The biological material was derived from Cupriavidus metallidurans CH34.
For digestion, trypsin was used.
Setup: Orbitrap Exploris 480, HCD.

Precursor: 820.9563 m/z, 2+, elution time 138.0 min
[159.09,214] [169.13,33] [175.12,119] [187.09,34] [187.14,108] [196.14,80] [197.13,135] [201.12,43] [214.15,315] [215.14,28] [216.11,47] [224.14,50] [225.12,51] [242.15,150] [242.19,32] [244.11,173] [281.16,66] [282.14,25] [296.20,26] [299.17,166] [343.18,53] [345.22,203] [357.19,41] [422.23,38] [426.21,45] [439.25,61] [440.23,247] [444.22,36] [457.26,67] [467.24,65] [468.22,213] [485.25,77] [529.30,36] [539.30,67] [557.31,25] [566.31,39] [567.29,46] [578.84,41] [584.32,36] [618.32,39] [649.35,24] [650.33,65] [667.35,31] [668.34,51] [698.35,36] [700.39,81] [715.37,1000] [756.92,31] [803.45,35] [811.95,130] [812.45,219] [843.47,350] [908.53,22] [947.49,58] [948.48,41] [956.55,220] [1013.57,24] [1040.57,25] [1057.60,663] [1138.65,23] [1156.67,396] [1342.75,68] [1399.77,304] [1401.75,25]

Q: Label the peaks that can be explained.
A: y1 (175.12) | y3 (345.22) | y6 (618.32) | y7 (715.37) | y8 (843.47) | y8++ (422.23) | y9 (956.55) | y10 (1057.60) | y10++ (529.30) | y11 (1156.67) | y11++ (578.84) | y12 (1342.75) | y13 (1399.77) | y13++ (700.39) | y14++ (756.92) | b2 (242.15) | b3 (299.17) | b4 (485.25) | b5 (584.32) | y7-NH3 (698.35) | y10-NH3 (1040.57) | y11-H2O (1138.65) | b2-H2O (224.14) | b2-NH3 (225.12) | b3-H2O (281.16) | b3-NH3 (282.14) | b4-H2O (467.24) | b4-NH3 (468.22) | b5-H2O (566.31) | b5-NH3 (567.29) | b6-H2O (667.35) | b6-NH3 (668.34) | b8-H2O (908.53) | a2 (214.15) | a4 (457.26) | parent-H2O++ (811.95) | parent-NH3++ (812.45) | int TL-CO (187.14) | int TL-H2O (197.13) | int VT (201.12) | int TL (215.14) | int GW-CO (216.11) | int LK (242.19) | int GW (244.11) | int GWV (343.18) | int IGW (357.19) | int GWVT (444.22) | Imm-W (159.09)

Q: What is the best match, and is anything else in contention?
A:
1. QIGWVTLKPGTDAVR (confidence 99%)

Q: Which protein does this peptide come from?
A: Lipoprotein (Rmet_4988, Q1LDC6), residues 150 to 164.

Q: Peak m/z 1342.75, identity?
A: The ion observed at m/z 1342.75 is y12. It represents the last 12 residues (WVTLKPGTDAVR), charge 1+.

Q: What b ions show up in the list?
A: b2, b3, b4 and b5.

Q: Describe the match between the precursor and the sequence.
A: m/z calculated: 820.9596. Resulting error: -4.0 ppm.